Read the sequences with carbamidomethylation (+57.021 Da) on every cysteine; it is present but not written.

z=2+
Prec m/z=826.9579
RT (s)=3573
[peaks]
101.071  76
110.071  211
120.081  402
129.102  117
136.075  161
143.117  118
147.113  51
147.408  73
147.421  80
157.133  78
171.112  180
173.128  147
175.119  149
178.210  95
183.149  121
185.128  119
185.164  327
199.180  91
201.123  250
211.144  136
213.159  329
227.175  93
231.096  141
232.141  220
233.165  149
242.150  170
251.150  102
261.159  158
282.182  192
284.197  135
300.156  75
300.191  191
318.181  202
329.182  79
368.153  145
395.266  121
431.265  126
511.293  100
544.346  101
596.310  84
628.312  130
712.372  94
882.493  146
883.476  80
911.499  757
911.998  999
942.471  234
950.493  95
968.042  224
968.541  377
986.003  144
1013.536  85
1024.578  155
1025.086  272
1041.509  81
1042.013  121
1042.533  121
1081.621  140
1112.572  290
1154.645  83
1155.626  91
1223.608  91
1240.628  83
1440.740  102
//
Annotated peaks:
231.096 y2
368.153 y3
628.312 y5
942.471 y8
1112.572 y10
1240.628 y11
1440.740 y13
213.159 b2
300.191 b3
1223.608 y11-NH3
282.182 b3-H2O
395.266 b4-H2O
185.164 a2
329.182 internal-SLQ
101.071 imm(Q)
110.071 imm(H)
120.081 imm(F)
Peptide: VLSLQGLSNILFHPD
Confidence: 0.99
Modified residues: none; Molecular formula: C76H121N19O22; Monoisotopic mass: 1651.8934 Da; Intensity explained: 29%; Backbone bonds with an ion: 8 of 14; Residues the ladder does not order: V1-L2, G6-L7, S8-I10, L11-F12, P14-D15

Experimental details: Experimental condition: run type: standard; material: synthetic tryptic peptide pool. Note that the data were acquired on Orbitrap Fusion ETD with HCD fragmentation. The peptides are synthetic standards.